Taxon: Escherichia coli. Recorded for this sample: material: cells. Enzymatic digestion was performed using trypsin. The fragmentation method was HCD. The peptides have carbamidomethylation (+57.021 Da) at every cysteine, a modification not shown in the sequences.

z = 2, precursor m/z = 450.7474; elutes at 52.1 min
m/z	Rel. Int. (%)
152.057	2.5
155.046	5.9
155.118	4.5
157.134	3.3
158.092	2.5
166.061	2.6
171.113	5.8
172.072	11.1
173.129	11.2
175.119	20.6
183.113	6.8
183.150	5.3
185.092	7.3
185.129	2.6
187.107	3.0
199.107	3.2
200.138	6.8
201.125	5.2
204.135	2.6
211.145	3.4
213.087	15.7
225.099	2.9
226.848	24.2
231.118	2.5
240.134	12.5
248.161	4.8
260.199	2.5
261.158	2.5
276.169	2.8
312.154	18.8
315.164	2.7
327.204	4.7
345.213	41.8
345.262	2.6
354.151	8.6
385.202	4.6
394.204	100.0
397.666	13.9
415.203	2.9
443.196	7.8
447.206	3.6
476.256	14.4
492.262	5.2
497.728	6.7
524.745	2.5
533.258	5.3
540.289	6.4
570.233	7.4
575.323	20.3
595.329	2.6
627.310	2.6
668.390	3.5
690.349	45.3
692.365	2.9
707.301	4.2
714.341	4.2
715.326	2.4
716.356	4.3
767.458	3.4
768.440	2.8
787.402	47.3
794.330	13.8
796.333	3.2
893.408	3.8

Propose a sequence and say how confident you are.
IPDVMPTK (99%)

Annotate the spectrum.
171.113 int PT-CO, 183.150 a2, 185.092 int PD-CO, 199.107 int PT, 211.145 b2, 213.087 int PD, 231.118 int VM, 248.161 y2, 312.154 int PDV, 327.204 y3-H2O, 345.213 y3, 385.202 y7-H2O++, 394.204 y7++, 443.196 int PDVM, 476.256 y4, 575.323 y5, 690.349 y6, 787.402 y7

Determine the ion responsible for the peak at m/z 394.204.
The ion y7++ gives the peak at m/z 394.204; it corresponds to the last 7 residues (PDVMPTK), charge 2+.

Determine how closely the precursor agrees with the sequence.
The m/z calculates to 450.7466, so the error is +1.8 ppm.

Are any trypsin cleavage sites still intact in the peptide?
Missed sites: 0.